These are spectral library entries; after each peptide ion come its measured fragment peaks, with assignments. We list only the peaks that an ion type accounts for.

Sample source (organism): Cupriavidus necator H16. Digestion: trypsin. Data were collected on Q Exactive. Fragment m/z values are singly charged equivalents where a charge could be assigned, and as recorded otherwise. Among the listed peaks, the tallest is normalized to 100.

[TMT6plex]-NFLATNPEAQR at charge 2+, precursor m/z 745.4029
112.088 / 4 "R-NH3 immonium" | 120.082 / 4 "F immonium" | 158.094 / 5 "y1-NH3"
175.120 / 27 "y1" | 230.172 / 100 "cleaved tag" | 286.152 / 4 "y2-NH3"
286.177 / 7 "int(LAT)" | 298.142 / 5 "int(PEA)" | 316.220 / 7 "a1"
344.215 / 27 "b1" | 374.217 / 17 "y3" | 463.289 / 10 "a2"
491.284 / 19 "b2" | 576.373 / 4 "a3" | 583.285 / 8 "y5-NH3"
600.313 / 9 "y5" | 604.368 / 17 "b3" | 675.406 / 16 "b4"
697.328 / 5 "y6-NH3" | 758.442 / 4 "b5-H2O" | 776.453 / 10 "b5"
815.403 / 6 "y7" | 886.442 / 14 "y8" | 890.496 / 19 "b6"
999.525 / 11 "y9" | 1116.589 / 5 "b8" | 1146.594 / 11 "y10"
Assignment confidence: high